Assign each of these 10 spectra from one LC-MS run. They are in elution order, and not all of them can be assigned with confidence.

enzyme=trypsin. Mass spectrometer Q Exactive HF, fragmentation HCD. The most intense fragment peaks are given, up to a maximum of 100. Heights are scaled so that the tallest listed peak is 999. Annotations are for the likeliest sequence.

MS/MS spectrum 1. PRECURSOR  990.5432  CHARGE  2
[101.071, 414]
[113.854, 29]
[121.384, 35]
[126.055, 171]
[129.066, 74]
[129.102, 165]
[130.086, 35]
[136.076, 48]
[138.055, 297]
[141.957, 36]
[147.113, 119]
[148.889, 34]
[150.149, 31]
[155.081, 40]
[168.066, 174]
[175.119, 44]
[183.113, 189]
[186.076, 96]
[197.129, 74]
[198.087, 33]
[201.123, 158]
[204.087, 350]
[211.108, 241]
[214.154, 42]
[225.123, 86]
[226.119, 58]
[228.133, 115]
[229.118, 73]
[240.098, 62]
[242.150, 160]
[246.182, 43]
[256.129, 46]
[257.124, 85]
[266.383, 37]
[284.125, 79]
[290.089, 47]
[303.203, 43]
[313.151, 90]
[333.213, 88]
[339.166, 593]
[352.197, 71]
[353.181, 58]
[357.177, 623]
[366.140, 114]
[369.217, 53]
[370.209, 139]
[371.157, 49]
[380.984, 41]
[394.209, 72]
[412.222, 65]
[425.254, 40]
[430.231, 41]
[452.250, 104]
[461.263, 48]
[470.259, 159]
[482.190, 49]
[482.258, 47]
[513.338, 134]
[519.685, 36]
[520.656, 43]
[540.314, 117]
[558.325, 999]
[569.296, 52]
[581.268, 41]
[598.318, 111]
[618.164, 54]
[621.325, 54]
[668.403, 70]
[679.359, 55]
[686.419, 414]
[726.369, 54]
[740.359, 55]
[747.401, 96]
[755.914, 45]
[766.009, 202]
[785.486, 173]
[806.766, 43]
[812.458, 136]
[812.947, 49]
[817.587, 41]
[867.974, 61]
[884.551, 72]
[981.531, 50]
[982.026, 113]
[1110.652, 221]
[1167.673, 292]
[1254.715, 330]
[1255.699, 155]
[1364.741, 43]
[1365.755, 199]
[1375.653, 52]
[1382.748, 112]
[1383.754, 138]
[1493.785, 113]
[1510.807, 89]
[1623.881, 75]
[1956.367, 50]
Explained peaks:
147.113  y1+ +K
246.182  y2+ +V
333.213  y3+ +S
558.325  y6+ +PGA
686.419  y7+ +K
785.486  y8+ +V
884.551  y9+ +V
1110.652  y11+ +PE
1167.673  y12+ +G
1254.715  y13+ +S
1382.748  y14+ +Q
1510.807  y15+ +Q
755.914  y15++
812.458  y16++ +L
229.118  b2+ +EV
357.177  b3+ +Q
470.259  b4+ +L
598.318  b5+ +Q
726.369  b6+ +Q
129.102  y1-H2O+
130.086  y1-NH3+
540.314  y6-H2O+
668.403  y7-H2O+
1364.741  y14-H2O+
1493.785  y15-NH3+
747.401  y15-NH3++
867.974  y17-NH3++
211.108  b2-H2O+
339.166  b3-H2O+
452.250  b4-H2O+
201.123  a2+
981.531  precursor-H2O++
982.026  precursor-NH3++
129.066  GA internal
155.081  GP internal
214.154  QL-CO internal
226.119  PGA internal
228.133  VQ internal
242.150  QL internal
257.124  QQ internal
284.125  GPE internal
313.151  PGAS internal
370.209  QLQ internal
371.157  SGPE internal
412.222  PGASV internal
101.071  immonium Q
1383.754  y14+ isotope
Candidate sequences:
* EVQLQQSGPEVVKPGASVK: likely, 75%
* something else: long shot, 25%

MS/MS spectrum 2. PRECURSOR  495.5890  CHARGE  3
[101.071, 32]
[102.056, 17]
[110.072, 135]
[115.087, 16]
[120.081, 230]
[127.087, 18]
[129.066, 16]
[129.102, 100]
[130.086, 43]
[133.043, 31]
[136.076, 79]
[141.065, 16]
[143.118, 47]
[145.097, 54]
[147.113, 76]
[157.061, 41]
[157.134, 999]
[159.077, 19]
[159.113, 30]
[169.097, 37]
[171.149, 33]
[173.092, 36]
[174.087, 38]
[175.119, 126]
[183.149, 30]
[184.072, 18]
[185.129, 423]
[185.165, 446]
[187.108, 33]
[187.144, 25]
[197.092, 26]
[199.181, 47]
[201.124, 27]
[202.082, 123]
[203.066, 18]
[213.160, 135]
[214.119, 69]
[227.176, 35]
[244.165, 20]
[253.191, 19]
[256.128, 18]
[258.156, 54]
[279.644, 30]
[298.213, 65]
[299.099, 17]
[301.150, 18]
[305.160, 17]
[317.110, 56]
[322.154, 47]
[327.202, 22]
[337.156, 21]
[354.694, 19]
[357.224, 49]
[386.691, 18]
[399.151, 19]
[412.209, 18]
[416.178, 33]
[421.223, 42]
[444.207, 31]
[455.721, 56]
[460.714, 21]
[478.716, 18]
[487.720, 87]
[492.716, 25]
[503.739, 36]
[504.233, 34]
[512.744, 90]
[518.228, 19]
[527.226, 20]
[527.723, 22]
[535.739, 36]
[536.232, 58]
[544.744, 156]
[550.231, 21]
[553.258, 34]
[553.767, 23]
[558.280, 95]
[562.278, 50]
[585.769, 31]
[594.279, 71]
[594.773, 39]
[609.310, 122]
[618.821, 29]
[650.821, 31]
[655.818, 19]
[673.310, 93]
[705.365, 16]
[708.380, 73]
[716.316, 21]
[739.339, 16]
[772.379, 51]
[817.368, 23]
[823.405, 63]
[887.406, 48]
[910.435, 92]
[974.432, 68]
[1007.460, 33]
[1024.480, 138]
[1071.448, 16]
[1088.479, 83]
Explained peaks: nothing assigned
Candidate sequences: no confident match

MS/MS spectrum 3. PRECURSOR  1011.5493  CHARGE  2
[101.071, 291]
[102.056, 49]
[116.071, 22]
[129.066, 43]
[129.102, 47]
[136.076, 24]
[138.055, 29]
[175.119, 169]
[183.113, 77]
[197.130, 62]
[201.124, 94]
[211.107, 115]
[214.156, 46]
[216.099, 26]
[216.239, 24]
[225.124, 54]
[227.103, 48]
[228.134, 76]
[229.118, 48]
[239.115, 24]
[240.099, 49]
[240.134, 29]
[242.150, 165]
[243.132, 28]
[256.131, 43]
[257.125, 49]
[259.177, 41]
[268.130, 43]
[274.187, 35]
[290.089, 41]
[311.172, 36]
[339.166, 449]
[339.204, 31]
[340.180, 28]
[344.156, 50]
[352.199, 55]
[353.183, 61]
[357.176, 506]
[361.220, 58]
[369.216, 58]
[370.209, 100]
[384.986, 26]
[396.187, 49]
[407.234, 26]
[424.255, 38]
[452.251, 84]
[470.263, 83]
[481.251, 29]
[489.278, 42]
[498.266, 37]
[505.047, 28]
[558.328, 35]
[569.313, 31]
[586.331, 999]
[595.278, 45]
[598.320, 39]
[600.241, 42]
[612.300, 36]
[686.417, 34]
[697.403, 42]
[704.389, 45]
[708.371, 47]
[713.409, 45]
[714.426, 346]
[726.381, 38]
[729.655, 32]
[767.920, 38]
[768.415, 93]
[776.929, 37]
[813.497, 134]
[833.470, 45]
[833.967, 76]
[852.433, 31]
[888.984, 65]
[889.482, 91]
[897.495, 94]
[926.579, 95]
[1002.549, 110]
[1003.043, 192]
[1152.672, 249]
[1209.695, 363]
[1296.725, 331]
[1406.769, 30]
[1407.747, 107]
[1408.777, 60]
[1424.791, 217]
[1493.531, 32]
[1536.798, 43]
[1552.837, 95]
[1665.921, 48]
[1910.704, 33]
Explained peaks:
489.278  y5+
586.331  y6+ +P
714.426  y7+ +K
813.497  y8+ +V
926.579  y9+ +L
1152.672  y11+ +PE
1209.695  y12+ +G
1296.725  y13+ +S
1424.791  y14+ +Q
1552.837  y15+ +Q
776.929  y15++
1665.921  y16+ +L
833.470  y16++
897.495  y17++ +Q
229.118  b2+ +EV
357.176  b3+ +Q
470.263  b4+ +L
598.320  b5+ +Q
726.381  b6+ +Q
129.102  y1-H2O+
697.403  y7-NH3+
1406.769  y14-H2O+
1407.747  y14-NH3+
704.389  y14-NH3++
767.920  y15-H2O++
768.415  y15-NH3++
888.984  y17-NH3++
211.107  b2-H2O+
339.166  b3-H2O+
452.251  b4-H2O+
708.371  b6-H2O+
852.433  b8-H2O+
102.056  a1+
201.124  a2+
1002.549  precursor-H2O++
1003.043  precursor-NH3++
129.066  GA internal
214.156  QL-CO internal
216.099  QS internal
227.103  PE internal
228.134  VQ internal
242.150  QL internal
257.125  QQ internal
370.209  QLQ internal
101.071  immonium Q
833.967  y16++ isotope
889.482  y17-NH3++ isotope
Candidate sequences:
* EVQLQQSGPELVKPGAS(+27.99)VK: very likely, 85%
* something else: long shot, 15%
Bond coverage: 12 of 18

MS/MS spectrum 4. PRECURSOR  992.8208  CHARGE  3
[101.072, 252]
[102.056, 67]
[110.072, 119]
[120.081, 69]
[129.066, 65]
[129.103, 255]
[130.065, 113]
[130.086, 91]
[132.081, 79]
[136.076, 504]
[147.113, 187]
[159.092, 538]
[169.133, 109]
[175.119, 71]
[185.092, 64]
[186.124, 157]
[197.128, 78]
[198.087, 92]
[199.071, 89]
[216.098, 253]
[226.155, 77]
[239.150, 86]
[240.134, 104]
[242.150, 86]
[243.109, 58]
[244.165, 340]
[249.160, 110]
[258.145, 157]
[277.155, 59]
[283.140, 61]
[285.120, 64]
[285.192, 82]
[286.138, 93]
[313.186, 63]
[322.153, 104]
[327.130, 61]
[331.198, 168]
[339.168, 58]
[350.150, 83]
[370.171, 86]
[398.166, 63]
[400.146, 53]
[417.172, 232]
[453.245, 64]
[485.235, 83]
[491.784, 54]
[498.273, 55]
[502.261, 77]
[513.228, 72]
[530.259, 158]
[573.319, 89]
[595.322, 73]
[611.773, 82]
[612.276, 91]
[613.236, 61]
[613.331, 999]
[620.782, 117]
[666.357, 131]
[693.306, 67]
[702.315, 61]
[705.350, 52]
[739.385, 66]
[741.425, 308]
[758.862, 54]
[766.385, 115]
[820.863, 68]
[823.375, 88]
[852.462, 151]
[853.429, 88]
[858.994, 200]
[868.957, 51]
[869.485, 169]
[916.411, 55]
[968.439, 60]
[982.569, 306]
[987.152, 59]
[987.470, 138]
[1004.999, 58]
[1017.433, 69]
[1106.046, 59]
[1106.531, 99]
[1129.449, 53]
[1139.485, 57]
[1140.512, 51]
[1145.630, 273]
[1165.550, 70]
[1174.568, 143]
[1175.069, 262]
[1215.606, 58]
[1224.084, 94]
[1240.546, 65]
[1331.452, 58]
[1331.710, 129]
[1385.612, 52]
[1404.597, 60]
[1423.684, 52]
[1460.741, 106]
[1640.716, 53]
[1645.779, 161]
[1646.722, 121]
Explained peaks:
147.113  y1+ +K
244.165  y2+ +P
331.198  y3+ +S
613.331  y6+ +PGQ
741.425  y7+ +K
869.485  y8+ +Q
982.569  y9+ +L
491.784  y9++
1145.630  y10+ +Y
573.319  y10++
1331.710  y11+ +W
666.357  y11++
1460.741  y12+ +E
868.957  y14++ +YL
1004.999  y17++ +GNT
968.439  b9+
513.228  b10++ +G
1240.546  b12+ +NT
620.782  b12++
702.315  b13++ +Y
758.862  b14++ +L
823.375  b15++ +E
916.411  b16++ +W
129.103  y1-H2O+
130.086  y1-NH3+
226.155  y2-H2O+
313.186  y3-H2O+
498.273  y5-H2O+
595.322  y6-H2O+
852.462  y8-NH3+
285.120  b3-H2O+
485.235  b5-H2O+
611.773  b12-H2O++
612.276  b12-NH3++
1385.612  b13-H2O+
693.306  b13-H2O++
987.152  precursor-NH3+++
185.092  SP internal
198.087  SQ-H2O internal
216.098  SQ internal
242.150  LQ internal
249.160  YL-CO internal
277.155  YL internal
283.140  PGQ internal
322.153  WY-CO internal
350.150  WY internal
370.171  PGQS internal
101.072  immonium Q
102.056  immonium E
110.072  immonium H
136.076  immonium Y
159.092  immonium W
Candidate sequences:
* SSQSIVHS(+27.99)NGNTYLEWYLQKPGQSPK: toss-up, 50%
* SSQS(+27.99)IVHSNGNTYLEWYLQKPGQSPK: long shot, 25%
* something else: long shot, 25%

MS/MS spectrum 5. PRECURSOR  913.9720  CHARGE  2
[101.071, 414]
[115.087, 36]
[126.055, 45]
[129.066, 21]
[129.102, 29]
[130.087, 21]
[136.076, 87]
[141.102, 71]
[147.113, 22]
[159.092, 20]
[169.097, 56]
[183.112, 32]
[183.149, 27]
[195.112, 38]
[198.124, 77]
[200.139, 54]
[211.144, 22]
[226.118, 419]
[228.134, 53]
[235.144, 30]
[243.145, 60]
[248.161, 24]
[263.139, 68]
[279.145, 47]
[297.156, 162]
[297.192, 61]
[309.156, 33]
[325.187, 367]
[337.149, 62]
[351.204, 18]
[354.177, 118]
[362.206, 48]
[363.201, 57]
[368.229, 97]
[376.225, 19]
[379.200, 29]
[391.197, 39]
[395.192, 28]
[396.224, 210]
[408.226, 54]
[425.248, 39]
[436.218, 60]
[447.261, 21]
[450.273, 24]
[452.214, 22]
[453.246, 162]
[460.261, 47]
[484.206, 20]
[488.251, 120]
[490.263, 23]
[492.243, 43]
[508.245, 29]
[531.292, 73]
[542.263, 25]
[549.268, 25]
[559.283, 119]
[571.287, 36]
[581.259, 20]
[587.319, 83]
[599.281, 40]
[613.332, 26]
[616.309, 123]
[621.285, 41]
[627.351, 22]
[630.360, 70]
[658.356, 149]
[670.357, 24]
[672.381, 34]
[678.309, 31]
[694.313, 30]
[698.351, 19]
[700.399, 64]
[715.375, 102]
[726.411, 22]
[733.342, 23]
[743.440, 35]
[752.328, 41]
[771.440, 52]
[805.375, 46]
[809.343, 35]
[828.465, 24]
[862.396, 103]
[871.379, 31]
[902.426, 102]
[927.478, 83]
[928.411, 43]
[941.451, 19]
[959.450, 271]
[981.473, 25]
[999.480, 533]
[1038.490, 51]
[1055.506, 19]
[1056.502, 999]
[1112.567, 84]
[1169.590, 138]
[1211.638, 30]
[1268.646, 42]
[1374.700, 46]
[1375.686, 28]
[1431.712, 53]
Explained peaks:
147.113  y1+ +K
248.161  y2+ +T
379.200  y3+ +M
508.245  y4+ +E
694.313  y5+ +E(+57.02)
862.396  y7+ +PA
959.450  y8+ +P
1056.502  y9+ +P
1169.590  y10+ +L
1268.646  y11+ +V
1431.712  y12+ +Y
169.097  b2+ +AP
297.156  b3+ +Q
396.224  b4+ +V
559.283  b5+ +Y
658.356  b6+ +V
771.440  b7+ +L
129.102  y1-H2O+
130.087  y1-NH3+
1038.490  y9-H2O+
279.145  b3-H2O+
542.263  b5-NH3+
141.102  a2+
368.229  a4+
531.292  a5+
630.360  a6+
743.440  a7+
325.187  PQV internal
362.206  VYV internal
363.201  PPPA internal
376.225  YVL internal
391.197  QVY internal
452.214  PPAE(+57.02) internal
484.206  PAE(+57.02)E internal
488.251  PQVY internal
490.263  QVYV internal
549.268  PPPAE(+57.02) internal
581.259  PPAE(+57.02)E internal
587.319  PQVYV internal
678.309  PPPAE(+57.02)E internal
700.399  PQVYVL internal
101.071  immonium Q
136.076  immonium Y
Candidate sequences:
* APQVYVLPPPAE(+57.02)EMTK: likely, 70%
* APQVYVLPPPAEEM(+57.02)TK: long shot, 10%
* something else: long shot, 20%

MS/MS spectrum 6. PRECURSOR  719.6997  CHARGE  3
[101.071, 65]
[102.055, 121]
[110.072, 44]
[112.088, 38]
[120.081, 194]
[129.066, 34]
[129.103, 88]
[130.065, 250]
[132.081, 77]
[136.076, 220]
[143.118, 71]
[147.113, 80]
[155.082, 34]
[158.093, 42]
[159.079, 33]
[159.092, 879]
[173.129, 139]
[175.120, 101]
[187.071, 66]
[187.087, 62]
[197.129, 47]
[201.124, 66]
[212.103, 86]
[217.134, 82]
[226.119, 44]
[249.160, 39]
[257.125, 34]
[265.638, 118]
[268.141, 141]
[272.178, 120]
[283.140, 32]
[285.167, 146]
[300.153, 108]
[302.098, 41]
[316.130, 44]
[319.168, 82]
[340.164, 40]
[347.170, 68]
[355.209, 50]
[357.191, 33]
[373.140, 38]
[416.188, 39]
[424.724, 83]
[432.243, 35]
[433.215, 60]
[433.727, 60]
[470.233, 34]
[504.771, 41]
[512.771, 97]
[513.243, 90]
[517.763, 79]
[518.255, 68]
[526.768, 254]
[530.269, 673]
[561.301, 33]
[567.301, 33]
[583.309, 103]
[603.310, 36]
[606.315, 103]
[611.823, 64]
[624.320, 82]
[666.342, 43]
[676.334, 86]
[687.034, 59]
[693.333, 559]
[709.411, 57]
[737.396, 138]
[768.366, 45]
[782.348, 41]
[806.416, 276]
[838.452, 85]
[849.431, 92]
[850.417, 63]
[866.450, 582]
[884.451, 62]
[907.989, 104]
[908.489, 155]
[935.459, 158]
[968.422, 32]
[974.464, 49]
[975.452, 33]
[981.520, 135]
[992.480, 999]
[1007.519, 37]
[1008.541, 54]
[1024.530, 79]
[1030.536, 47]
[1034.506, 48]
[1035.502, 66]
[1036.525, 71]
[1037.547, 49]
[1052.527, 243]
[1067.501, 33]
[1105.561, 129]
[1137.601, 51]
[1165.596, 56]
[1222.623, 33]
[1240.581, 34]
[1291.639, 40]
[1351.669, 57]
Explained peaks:
175.120  y1+ +R
433.215  y4+ +SNG
530.269  y5+ +P
265.638  y5++
693.333  y6+ +Y
347.170  y6++
806.416  y7+ +I
935.459  y8+ +E
992.480  y9+ +G
1105.561  y10+ +I
1291.639  y11+ +W
285.167  b2+ +QR
567.301  b5+ +PGQ
624.320  b6+ +G
737.396  b7+ +L
866.450  b8+ +E
433.727  b8++
1052.527  b9+ +W
526.768  b9++
583.309  b10++ +I
1222.623  b11+ +G
611.823  b11++
1351.669  b12+ +E
676.334  b12++
158.093  y1-NH3+
416.188  y4-NH3+
513.243  y5-NH3+
257.125  y5-NH3++
974.464  y9-H2O+
975.452  y9-NH3+
268.141  b2-NH3+
606.315  b6-H2O+
849.431  b8-NH3+
424.724  b8-H2O++
1034.506  b9-H2O+
1035.502  b9-NH3+
517.763  b9-H2O++
518.255  b9-NH3++
603.310  b11-NH3++
101.071  a1+
709.411  a7+
838.452  a8+
1024.530  a9+
155.082  PG internal
187.071  GE internal
283.140  PGQ internal
300.153  GLE internal
316.130  EW internal
340.164  PGQG internal
357.191  WIG internal
102.055  immonium E
112.088  immonium R-NH3
136.076  immonium Y
159.092  immonium W
Candidate sequences:
* QRPGQGLEWIGEIYPSNGR: likely, 75%
* something else: long shot, 25%

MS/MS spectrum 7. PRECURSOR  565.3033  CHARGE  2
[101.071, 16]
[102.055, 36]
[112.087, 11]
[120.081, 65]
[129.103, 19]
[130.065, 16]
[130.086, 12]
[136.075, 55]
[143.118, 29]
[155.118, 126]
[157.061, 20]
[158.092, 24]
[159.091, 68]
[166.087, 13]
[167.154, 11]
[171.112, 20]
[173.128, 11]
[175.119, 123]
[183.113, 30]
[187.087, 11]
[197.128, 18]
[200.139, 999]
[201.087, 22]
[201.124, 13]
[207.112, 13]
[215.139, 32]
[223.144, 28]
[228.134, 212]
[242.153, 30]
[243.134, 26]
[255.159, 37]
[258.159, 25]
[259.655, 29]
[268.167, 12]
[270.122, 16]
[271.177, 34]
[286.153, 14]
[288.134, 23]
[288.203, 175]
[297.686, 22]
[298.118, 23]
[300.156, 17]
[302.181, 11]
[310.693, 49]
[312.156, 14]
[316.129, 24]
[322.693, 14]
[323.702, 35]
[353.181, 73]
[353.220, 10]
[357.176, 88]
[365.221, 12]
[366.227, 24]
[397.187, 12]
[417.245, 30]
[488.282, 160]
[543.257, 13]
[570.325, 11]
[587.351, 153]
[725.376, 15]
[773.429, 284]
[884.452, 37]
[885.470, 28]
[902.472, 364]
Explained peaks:
175.119  y1+ +R
288.203  y2+ +I
417.245  y3+ +E
488.282  y4+ +A
587.351  y5+ +V
773.429  y6+ +W
902.472  y7+ +E
228.134  b2+ +(+57.02)-GL
357.176  b3+ +E
543.257  b4+ +W
158.092  y1-NH3+
271.177  y2-NH3+
570.325  y5-NH3+
200.139  a2+
143.118  VA-CO internal
171.112  VA internal
201.087  AE internal
215.139  LE-CO internal
243.134  LE internal
258.159  WV-CO internal
286.153  WV internal
288.134  EW-CO internal
298.118  EW-H2O internal
300.156  VAE internal
316.129  EW internal
102.055  immonium E
112.087  immonium R-NH3
159.091  immonium W
Candidate sequences:
* (+57.02)-GLEWVAEIR: likely, 70%
* something else: long shot, 30%

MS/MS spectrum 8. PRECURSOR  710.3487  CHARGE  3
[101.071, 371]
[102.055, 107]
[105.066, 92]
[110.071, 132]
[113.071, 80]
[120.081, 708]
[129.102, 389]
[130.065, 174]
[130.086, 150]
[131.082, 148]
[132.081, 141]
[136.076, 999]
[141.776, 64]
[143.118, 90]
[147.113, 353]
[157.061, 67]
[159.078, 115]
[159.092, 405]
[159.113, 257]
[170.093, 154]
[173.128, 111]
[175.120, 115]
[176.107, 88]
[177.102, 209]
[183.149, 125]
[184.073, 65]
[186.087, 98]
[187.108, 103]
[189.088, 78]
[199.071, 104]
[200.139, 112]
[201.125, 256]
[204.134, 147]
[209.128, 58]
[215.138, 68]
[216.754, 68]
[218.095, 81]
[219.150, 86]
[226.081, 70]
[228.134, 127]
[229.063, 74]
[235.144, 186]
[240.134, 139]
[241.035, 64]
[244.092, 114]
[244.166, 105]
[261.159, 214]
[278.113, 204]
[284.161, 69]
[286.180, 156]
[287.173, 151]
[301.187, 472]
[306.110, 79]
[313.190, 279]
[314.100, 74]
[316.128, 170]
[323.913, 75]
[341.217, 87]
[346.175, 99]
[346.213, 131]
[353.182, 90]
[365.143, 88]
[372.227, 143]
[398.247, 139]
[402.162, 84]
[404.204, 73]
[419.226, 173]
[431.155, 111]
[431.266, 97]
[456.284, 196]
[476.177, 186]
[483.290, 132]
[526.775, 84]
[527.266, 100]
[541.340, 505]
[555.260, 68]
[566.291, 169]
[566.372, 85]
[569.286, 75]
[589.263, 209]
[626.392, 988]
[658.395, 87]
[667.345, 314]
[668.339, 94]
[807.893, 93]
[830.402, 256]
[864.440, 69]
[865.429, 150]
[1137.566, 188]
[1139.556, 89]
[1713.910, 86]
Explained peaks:
147.113  y1+ +K
204.134  y2+ +G
301.187  y3+ +P
1137.566  y9+
569.286  y9++
807.893  y13++
864.440  y14++ +I
159.078  b2+ +AS
402.162  b4+ +QD
129.102  y1-H2O+
130.086  y1-NH3+
187.108  y2-NH3+
284.161  y3-NH3+
131.082  a2+
365.143  NSY internal
101.071  immonium Q
120.081  immonium F
136.076  immonium Y
159.092  immonium W
Candidate sequences:
* ASQDINSYLSW(+31.99)FQQKPGK: long shot, 35%
* something else: likely, 65%

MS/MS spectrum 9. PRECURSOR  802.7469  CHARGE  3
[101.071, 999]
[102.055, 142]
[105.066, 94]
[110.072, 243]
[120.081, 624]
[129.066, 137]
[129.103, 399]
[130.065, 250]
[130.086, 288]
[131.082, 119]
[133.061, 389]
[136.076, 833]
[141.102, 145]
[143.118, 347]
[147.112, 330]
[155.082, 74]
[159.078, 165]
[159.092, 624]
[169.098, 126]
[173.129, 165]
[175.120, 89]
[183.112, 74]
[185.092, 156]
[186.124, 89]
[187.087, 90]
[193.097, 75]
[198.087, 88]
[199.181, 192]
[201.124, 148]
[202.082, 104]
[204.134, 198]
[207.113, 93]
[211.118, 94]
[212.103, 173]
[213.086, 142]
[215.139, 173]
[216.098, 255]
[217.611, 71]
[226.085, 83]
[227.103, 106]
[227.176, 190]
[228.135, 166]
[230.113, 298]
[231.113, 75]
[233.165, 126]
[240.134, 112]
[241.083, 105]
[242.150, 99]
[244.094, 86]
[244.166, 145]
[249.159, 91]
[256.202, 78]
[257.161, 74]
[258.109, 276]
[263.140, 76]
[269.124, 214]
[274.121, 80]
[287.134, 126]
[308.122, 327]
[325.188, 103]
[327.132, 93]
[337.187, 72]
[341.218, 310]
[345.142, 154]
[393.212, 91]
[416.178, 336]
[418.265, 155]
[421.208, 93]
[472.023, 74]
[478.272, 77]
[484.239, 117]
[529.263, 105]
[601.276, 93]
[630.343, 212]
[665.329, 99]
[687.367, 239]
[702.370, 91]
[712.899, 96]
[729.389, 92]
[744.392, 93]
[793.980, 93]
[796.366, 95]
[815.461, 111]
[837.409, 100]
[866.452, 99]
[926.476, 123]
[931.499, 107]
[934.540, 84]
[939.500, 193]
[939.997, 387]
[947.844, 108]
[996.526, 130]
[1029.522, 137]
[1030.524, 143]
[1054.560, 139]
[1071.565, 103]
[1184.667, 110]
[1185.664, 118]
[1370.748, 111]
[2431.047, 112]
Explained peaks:
147.112  y1+ +K
418.265  y4+ +GTI
687.367  y6+ +PD(+57.02)
815.461  y7+ +K
1071.565  y9+ +QQ
1184.667  y10+ +L
1370.748  y11+ +W
729.389  y12++ +S
939.500  y16++
159.078  b2+ +AS
287.134  b3+ +Q
416.178  b4+ +E
529.263  b5+ +I
129.103  y1-H2O+
130.086  y1-NH3+
201.124  y4-NH3++
926.476  y8-NH3+
1054.560  y9-NH3+
269.124  b3-H2O+
131.082  a2+
308.122  SGY internal
327.132  PD(+57.02)G internal
345.142  SQE internal
421.208  ISGY internal
101.071  immonium Q
102.055  immonium E
136.076  immonium Y
159.092  immonium W
939.997  y16++ isotope
1185.664  y10+ isotope
Candidate sequences:
* ASQEISGYLSWLQQKPD(+57.02)GTIK: toss-up, 40%
* ASQEISGYLSWLQQK(+57.02)PDGTIK: long shot, 35%
* something else: long shot, 25%

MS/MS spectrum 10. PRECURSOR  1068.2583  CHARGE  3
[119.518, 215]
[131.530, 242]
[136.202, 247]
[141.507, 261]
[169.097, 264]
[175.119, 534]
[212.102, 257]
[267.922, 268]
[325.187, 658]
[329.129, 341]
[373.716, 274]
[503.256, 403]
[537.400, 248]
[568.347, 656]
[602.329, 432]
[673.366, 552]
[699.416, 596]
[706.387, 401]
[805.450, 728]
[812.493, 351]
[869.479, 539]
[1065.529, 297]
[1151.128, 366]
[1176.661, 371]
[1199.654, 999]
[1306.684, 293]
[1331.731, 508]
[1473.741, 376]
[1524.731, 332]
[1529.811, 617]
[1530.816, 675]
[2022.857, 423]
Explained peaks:
175.119  y1+ +R
699.416  y6+
812.493  y7+ +I
1331.731  y12+
1529.811  y14+ +PT
1151.128  y23++
1199.654  y24++ +P
706.387  b9+
805.450  b10+ +V
212.102  GPG internal
325.187  PGAV internal
503.256  PPPGPG internal
1530.816  y14+ isotope
Candidate sequences:
* AAPAPGAVAVPPPGPGVAPVPTGVFTDIPISNIR: toss-up, 60%
* something else: toss-up, 40%